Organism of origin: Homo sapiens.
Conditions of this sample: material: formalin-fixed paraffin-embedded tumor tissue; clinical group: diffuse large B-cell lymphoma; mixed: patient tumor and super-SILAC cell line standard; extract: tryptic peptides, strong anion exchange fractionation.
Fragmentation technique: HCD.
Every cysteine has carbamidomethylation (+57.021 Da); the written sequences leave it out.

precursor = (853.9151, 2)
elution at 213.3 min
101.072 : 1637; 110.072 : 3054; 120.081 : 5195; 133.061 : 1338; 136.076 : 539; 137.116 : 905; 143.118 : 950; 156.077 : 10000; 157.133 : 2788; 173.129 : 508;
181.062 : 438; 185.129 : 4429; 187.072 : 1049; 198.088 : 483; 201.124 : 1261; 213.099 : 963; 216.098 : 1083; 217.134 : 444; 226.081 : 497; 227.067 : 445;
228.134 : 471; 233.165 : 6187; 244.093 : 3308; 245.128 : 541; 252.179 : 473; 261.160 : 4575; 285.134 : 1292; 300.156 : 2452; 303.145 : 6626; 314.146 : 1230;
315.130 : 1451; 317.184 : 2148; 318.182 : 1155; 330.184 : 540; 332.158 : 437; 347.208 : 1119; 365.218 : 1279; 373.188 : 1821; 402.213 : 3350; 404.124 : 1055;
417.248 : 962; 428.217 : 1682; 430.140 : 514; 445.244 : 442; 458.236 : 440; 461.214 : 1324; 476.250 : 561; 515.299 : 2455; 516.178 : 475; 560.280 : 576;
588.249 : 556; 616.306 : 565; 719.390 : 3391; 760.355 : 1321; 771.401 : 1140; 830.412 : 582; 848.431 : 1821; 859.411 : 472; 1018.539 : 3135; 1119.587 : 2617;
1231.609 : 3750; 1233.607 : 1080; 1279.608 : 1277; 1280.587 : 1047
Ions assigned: 156.077 = y1 | 303.145 = y2 | 402.213 = y3 | 515.299 = y4 | 719.390 = y6 | 848.431 = y7 | 1018.539 = y9 | 1119.587 = y10 | 1279.608 = y11 | 185.129 = b2 | 300.156 = b3 | 428.217 = b4 | 588.249 = b5 | 859.411 = b8 | 285.134 = y2-H2O | 157.133 = a2 | 187.072 = AD internal | 216.098 = DQ-CO internal | 233.165 = FL-CO internal | 244.093 = DQ internal | 261.160 = FL internal | 315.130 = ADQ internal | 318.182 = GFL internal | 404.124 = DQC internal | 417.248 = GFLV internal | 101.072 = Imm-Q | 110.072 = Imm-H | 120.081 = Imm-F
Putative IDs:
1. LADQCTGLQ(+0.98)GFLVFH (99%)
Formula: C77H115N19O23S
Monoisotopic mass: 1705.8134 Da
Intensity explained: 71%
Stretches of unproven order: L1-A2, G7-L8, G10-F11